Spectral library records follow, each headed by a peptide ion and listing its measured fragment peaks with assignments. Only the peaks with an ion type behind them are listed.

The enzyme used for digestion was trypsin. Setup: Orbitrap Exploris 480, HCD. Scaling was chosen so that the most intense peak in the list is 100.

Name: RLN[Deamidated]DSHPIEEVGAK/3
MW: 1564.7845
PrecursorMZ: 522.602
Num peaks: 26
102.055 39 Imm-E
110.071 100 Imm-H
112.087 8 Imm-R-17
129.102 59 y1-18
130.086 34 y1-17
147.113 61 y1
200.139 6 y2-18
218.149 19 y2
275.170 12 y3
362.672 21 b6^2
374.237 17 y4
421.733 73 y8^2
500.243 58 b4
503.279 9 y5
532.260 13 b9^2
533.781 14 y10^2
569.270 9 b5-18
587.277 55 b5
596.781 32 b10^2
632.322 54 y6
674.828 17 b12^2
696.344 32 y13-18^2
724.336 94 b6
745.405 29 y7
783.398 12 prec^2
842.457 96 y8
Estimated confidence: highly likely, 95%

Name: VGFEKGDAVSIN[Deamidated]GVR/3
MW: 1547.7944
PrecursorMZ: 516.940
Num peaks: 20
102.055 17 Imm-E
120.081 22 Imm-F
129.102 56 a2
157.096 12 b2
175.119 24 y1
272.126 6 N[Deamidated]GV internal
331.208 33 y3
372.191 6 KGDA internal
385.208 17 IN[Deamidated]GV internal
429.204 7 y4-17
446.235 100 y4
559.318 35 y5
561.306 10 b5
646.352 77 y6
725.368 14 y14^2
804.388 62 b8
903.458 12 b9
972.489 7 b10-18
988.506 10 y10
990.491 11 b10
Estimated confidence: almost certain, 99%

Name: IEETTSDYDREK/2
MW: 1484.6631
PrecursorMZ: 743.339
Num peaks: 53
102.055 4 Imm-E
129.102 5 y1-18
130.087 3 y1-17
147.113 8 y1
185.092 4 TT-18 internal
203.102 5 TT internal
213.087 5 ET-18 internal
215.139 71 a2
231.097 6 ET internal
241.083 3 EE-18 internal
243.134 100 b2
259.092 10 EE internal
276.154 3 y2
314.134 5 ETT-18 internal
332.144 2 ETT internal
342.130 6 EET-18 internal
344.180 3 a3
360.138 5 EET internal
372.176 28 b3
432.256 22 y3
455.212 6 b4-18
456.704 1 y7^2
473.224 10 b4
507.229 4 y8^2
530.255 1 y4-17
547.283 9 y4
556.262 8 b5-18
557.754 13 y9^2
574.266 2 b5
613.269 16 y10-18^2
622.275 37 y10^2
643.288 2 b6-18
677.792 16 y11-18^2
686.796 34 y11^2
710.346 31 y5
734.334 16 prec-18^2
776.337 4 b7
807.355 2 y6-18
808.342 2 y6-17
825.372 23 y6
894.396 4 y7-18
895.375 3 y7-17
912.404 60 y7
995.445 5 y8-18
996.431 4 y8-17
1013.452 65 y8
1096.494 5 y9-18
1114.500 60 y9
1225.535 15 y10-18
1226.520 9 y10-17
1243.543 76 y10
1339.569 6 b11
1372.589 18 y11
Estimated confidence: almost certain, 99%

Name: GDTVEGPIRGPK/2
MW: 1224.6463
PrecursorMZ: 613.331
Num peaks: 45
102.055 2 Imm-E
129.102 11 y1-18
130.086 3 y1-17
147.113 6 y1
155.081 2 GP internal
173.056 3 b2
173.128 12 TV-28 internal
183.112 2 TV-18 internal
201.123 8 TV internal
229.118 4 VE internal
244.165 7 y2
246.108 4 a3
256.092 19 b3-18
274.103 49 b3
286.139 2 VEG internal
301.187 9 y3
312.156 2 TVE-18 internal
330.167 2 TVE internal
345.178 9 a4
355.161 22 b4-18
362.727 7 y7^2
373.171 13 b4
418.244 3 y8-18^2
424.269 2 GPIR internal
427.248 13 y8^2
457.290 9 y4
474.216 3 a5
476.781 11 y9^2
484.203 8 b5-18
502.212 6 b5
518.300 4 y10-18^2
527.305 28 y10^2
541.222 3 b6-18
559.232 2 b6
584.819 3 y11^2
604.326 13 prec-18^2
667.425 28 y6
707.424 6 y7-17
724.446 100 y7
835.481 10 y8-18
853.487 92 y8
925.471 7 b9
952.555 15 y9
982.503 5 b10
1053.597 3 y10
Estimated confidence: almost certain, 99%

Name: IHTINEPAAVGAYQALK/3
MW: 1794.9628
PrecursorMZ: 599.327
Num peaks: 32
101.071 5 Imm-Q
102.055 8 Imm-E
110.071 8 Imm-H
129.102 10 y1-18
130.086 6 y1-17
136.075 34 Imm-Y
147.113 13 y1
240.134 6 PAA internal
251.150 9 b2
260.196 4 y2
292.129 5 GAY internal
331.235 7 y3
352.197 6 b3
354.688 4 b6^2
394.702 4 b7-17^2
403.212 14 b7^2
425.244 5 y8^2
438.731 11 b8^2
459.292 5 y4
579.325 7 b5
622.356 13 y5
690.356 7 b6-18
693.396 14 y6
708.366 62 b6
750.414 100 y7
849.484 31 y8
858.451 4 b8-18
876.453 26 b8
920.517 26 y9
929.477 6 b9-18
947.492 41 b9
991.562 7 y10
Estimated confidence: almost certain, 99%